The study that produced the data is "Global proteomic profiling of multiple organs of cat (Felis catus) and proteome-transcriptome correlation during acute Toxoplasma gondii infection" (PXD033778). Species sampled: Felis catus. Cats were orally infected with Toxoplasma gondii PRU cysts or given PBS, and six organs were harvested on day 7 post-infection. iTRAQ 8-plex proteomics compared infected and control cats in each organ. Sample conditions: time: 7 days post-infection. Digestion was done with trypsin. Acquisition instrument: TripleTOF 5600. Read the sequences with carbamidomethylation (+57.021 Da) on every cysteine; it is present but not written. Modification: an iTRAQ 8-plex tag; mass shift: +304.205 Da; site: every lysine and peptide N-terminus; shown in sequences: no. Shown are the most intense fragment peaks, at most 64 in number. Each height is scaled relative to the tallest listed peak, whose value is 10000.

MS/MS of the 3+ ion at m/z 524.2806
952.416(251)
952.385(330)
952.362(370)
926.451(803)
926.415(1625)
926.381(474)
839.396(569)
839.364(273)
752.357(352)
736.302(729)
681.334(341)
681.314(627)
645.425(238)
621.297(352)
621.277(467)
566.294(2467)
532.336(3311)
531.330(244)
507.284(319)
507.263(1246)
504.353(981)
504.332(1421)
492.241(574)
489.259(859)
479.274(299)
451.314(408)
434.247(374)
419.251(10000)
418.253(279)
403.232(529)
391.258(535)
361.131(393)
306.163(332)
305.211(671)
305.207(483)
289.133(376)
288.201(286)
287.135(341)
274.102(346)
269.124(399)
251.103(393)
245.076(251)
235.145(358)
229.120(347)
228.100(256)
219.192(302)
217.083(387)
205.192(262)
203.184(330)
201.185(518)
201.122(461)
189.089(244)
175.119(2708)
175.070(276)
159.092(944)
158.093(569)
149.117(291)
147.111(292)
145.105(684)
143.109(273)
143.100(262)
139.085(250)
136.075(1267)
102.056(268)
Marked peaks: 175.12 is y1 +R; 403.23 is y3 +VE; 566.29 is y4 +Y; 681.31 is y5 +D; 752.36 is y6 +A; 839.40 is y7 +S; 926.42 is y8 +S; 419.25 is b1 +N; 532.34 is b2 +I; 645.43 is b3 +L; 158.09 is y1-NH3; 287.14 is y2-NH3; 391.26 is a1; 504.35 is a2; 175.07 is internal SS; 201.12 is internal LS; 229.12 is internal VE; 274.10 is internal SAD; 102.06 is immonium E; 136.08 is immonium Y; 305.21 is tag ion
Rank 1: NILSSADYVER, probability 99%
Elemental formula: C61[13C]7H111N18[15N]O23 | Calculated monoisotopic mass: 1569.8305 Da | Matched intensity: 60% | Bond coverage: 9 of 10 | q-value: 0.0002 | Protein's organism: Felis catus | Order taken from the database: V9-E10